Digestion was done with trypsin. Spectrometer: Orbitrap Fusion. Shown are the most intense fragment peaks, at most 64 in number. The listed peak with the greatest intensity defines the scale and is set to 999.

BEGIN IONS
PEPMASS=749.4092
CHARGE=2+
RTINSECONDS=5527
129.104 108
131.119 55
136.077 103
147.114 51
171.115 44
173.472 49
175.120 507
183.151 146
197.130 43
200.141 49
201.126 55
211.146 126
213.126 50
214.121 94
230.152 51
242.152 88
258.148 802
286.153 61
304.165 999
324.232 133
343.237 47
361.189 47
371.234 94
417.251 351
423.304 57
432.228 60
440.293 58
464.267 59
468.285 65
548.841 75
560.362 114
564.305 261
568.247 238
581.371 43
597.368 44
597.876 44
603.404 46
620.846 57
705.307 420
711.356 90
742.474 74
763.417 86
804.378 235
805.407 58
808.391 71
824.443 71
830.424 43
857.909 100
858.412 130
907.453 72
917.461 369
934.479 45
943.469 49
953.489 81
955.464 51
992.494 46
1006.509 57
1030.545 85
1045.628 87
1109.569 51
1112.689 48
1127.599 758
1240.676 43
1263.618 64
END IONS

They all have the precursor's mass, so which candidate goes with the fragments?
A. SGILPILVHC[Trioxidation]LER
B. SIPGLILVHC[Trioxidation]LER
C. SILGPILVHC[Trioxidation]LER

A - SGILPILVHC[Trioxidation]LER. Matched b and y ion counts: 16 for A, 11 for B and 14 for C.

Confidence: highly likely
Peak identities: 171.115 int(GI), 175.120 y1, 183.151 int(LP-CO), 211.146 int(LP), 230.152 a3, 258.148 b3, 286.153 y2-H2O, 304.165 y2, 324.232 int(ILP), 343.237 a4, 371.234 b4, 417.251 y3, 423.304 int(PILV), 440.293 a5, 468.285 b5, 560.362 int(PILVH), 564.305 y9^2, 568.247 y4, 581.371 b6, 620.846 y10^2, 705.307 y5, 711.356 int(PILVHC[Trioxidation]), 804.378 y6, 917.461 y7, 1030.545 y8, 1127.599 y9, 1240.676 y10